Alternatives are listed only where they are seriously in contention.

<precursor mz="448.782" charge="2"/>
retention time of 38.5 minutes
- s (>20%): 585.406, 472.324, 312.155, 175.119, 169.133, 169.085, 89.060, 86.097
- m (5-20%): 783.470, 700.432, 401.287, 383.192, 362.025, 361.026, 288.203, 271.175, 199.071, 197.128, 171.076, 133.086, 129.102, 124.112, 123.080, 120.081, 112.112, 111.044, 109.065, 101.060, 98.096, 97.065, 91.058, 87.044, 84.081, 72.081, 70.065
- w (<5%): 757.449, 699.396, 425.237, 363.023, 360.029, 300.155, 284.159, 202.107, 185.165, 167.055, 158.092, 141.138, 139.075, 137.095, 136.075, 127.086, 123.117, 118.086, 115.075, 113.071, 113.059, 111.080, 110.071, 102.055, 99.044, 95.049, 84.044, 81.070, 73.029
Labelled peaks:
  86.10 imm. L/I
  472.32 y4
  312.16 b3
  175.12 y1
  585.41 y5
  169.13 a2
  401.29 y3
  112.11 a1
  700.43 y6
  197.13 b2
  288.20 y2
  271.18 y2-NH3
  757.45 y7
  158.09 y1-NH3
  300.16 internal DLA
  284.16 a3
  425.24 b4
Sequence: [Delta:H(2)C(2)]-LGDLALLR
Est. probability: 85%
Monoisotopic mass: 895.5491 Da
Explained intensity: 53%
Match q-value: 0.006
Protein's organism: Saccharomyces cerevisiae
Neutral mass: 895.549 Da

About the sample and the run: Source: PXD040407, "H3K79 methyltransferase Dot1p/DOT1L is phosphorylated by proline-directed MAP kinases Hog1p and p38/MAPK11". Organism: Saccharomyces cerevisiae. The protease here was trypsin. MS used: Q Exactive HF.